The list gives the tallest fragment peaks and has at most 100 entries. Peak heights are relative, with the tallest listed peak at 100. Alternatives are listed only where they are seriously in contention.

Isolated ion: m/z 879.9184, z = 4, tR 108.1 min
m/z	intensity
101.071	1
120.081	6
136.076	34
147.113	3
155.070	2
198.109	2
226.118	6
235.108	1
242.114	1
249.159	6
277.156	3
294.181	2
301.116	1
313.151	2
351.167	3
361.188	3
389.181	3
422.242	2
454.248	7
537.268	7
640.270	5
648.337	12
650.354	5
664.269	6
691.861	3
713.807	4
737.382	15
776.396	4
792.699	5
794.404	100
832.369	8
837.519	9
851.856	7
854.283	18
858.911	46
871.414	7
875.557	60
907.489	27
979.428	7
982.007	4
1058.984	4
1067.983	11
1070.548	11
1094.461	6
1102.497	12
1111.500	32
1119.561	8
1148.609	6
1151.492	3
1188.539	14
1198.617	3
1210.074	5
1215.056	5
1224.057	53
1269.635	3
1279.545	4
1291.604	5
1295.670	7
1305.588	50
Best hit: DN[+0.9840]NRYPAFNGQFQSVVHSASPGAYIGSIDQFK via the M+1 peak (0.45) or DNN[+0.9840]RYPAFNGQFQSVVHSASPGAYIGSIDQFK via the M+1 peak (0.45)
Measured neutral mass: 3515.644 Da (M+1 peak)
Annotated peaks, taking the likeliest candidate: 101.07 Imm-Q | 120.08 Imm-F | 136.08 Imm-Y | 147.11 y1 | 226.12 int PGA | 235.11 int AY | 242.11 int SPG | 277.16 y2-NH3 | 294.18 y2 | 313.15 int ASPG | 389.18 int PGAY | 422.24 y3 | 454.25 y8++ | 537.27 y4 | 648.34 y12++ | 650.35 y5 | 664.27 b5 | 691.86 y13++ | 737.38 y6 | 776.40 y7-H2O | 794.40 y7 | 832.37 b7 | 907.49 y8 | 979.43 b8 | 982.01 y19++ | 1058.98 b19-NH3++ | 1070.55 y9 | 1102.50 b20-NH3++ | 1119.56 y21++ | 1198.62 y11 | 1215.06 b23-NH3++ | 1295.67 y12

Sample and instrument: Protease for the digest: trypsin. Instrument for these spectra: LTQ Orbitrap Elite.